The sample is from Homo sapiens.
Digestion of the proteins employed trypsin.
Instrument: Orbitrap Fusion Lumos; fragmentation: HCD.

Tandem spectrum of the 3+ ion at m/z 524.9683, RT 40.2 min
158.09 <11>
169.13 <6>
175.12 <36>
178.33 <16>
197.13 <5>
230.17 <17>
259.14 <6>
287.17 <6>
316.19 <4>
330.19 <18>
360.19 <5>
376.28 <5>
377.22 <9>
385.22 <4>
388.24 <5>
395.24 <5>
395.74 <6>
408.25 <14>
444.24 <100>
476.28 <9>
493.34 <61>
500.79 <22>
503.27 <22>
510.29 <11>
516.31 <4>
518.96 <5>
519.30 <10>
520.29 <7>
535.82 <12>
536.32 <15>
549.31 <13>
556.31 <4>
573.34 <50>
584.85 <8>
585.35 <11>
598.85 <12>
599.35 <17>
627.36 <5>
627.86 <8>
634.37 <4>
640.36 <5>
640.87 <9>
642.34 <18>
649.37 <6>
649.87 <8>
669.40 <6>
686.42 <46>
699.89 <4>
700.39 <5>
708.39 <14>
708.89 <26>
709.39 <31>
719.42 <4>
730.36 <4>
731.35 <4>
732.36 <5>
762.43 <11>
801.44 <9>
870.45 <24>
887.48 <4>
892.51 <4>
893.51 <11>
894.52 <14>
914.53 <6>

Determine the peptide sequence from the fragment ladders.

The neutral mass is 1571.883 Da for the 3+ precursor at m/z 524.9683.

The y ions, taken from the C-terminus, build up from water plus a proton (19.018):
y1 175.12: +156.10 = R
y3 377.22: +202.10 = maybe T + T
y4 476.28: +99.06 = V
y5 573.34: +97.06 = P
y6 686.42: +113.08 = L/I
y7 801.44: +115.02 = D
y8 914.53: +113.09 = L/I
The last y ion falls 658.36 short of MH+, which corresponds to a gap that this step does not resolve

Series: b; read from: N-terminus; start: a proton (1.007):
b2 388.24: +387.23 = maybe A + S, or G + T, after taking off the terminal +229.16; order not shown
b3 503.27: +115.03 = D
b? 887.48: +384.21 = a gap that this step does not resolve

Joining the ladders at b 503.27 and y 914.53: 156.10 = R

Putting the steps together: {387.23}DRLDLPV{202.10}R. This is not a full sequence. L stands for leucine or isoleucine, which have the same mass.

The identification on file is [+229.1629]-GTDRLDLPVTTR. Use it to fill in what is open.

- [+229.1629]-GT: calculated 387.232, observed 387.23
- TT: calculated 202.095, observed 202.10
Calculated mass 1571.883 Da; observed 1571.883 Da.

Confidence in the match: 0.99
Annotation: y1 (175.12), y3 (377.22), y4 (476.28), y5 (573.34), y5^2+ (287.17), y6 (686.42), y7 (801.44), y8 (914.53), y9^2+ (535.82), b2 (388.24), b3 (503.27), b4^2+ (330.19), b6 (887.48), b6^2+ (444.24), b7^2+ (500.79), b8^2+ (549.31), b9^2+ (598.85), b10^2+ (649.37), y1-17 (158.09), y2-17 (259.14), y3-17 (360.19), y5-17 (556.31), y6-17 (669.40), b4-17 (642.34), b6-17 (870.45), b10-18^2+ (640.36), precursor-18^3+ (518.96), int PV-28 (169.13), int PV (197.13), int DRL (385.22), intact tag (230.17), y9^2+ iso1 (536.32), b9^2+ iso1 (599.35), b10^2+ iso1 (649.87)